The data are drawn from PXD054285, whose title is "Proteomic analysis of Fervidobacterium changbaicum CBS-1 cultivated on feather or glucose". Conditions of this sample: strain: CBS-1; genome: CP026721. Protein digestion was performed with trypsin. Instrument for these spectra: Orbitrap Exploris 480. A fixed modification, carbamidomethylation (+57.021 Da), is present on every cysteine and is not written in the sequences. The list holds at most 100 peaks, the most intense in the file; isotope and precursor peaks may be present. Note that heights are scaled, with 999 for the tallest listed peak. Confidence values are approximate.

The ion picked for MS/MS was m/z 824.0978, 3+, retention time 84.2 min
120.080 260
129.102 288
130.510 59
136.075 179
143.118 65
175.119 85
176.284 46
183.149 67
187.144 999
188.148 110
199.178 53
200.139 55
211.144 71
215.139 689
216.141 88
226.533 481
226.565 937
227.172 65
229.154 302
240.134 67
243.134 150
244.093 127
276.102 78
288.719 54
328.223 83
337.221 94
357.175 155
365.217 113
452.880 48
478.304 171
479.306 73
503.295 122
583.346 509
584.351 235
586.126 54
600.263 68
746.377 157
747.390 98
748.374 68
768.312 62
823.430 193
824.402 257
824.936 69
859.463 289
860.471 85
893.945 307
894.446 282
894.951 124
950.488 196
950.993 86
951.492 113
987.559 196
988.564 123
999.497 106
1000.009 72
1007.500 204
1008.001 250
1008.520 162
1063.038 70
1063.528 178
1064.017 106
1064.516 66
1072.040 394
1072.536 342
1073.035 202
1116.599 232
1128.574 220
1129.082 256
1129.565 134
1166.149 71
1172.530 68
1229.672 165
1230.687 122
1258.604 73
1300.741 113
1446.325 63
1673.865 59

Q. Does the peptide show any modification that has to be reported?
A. No.

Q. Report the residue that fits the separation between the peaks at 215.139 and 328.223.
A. gap=113.084; residue=leucine or isoleucine (L/I); residue mass=113.084

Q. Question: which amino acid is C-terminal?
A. Arginine (R).

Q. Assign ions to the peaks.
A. 175.119 y1, 503.295 y4, 746.377 y6, 859.463 y7, 987.559 y8, 1116.599 y9, 1229.672 y10, 1300.741 y11, 893.945 y15(2+), 950.488 y16(2+), 1007.500 y17(2+), 1072.040 y18(2+), 1128.574 y19(2+), 215.139 b2, 328.223 b3, 1063.038 y18-18(2+), 1063.528 y18-17(2+), 187.144 a2, 243.134 int IE, 244.093 int EN, 357.175 int IEN, 188.148 a2+i, 216.141 b2+i, 860.471 y7+i, 894.446 y15(2+)+i, 894.951 y15(2+)+2i, 950.993 y16(2+)+i, 951.492 y16(2+)+2i, 988.564 y8+i, 1008.001 y17(2+)+i, 1072.536 y18(2+)+i, 1073.035 y18(2+)+2i, 1129.082 y19(2+)+i

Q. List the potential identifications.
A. {"TLIENLNENEALEKINEQLSR": 0.99}

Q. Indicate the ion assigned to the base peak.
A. m/z 187.144 is labelled a2, which refers to the first 2 residues (TL), charge 1+, minus CO.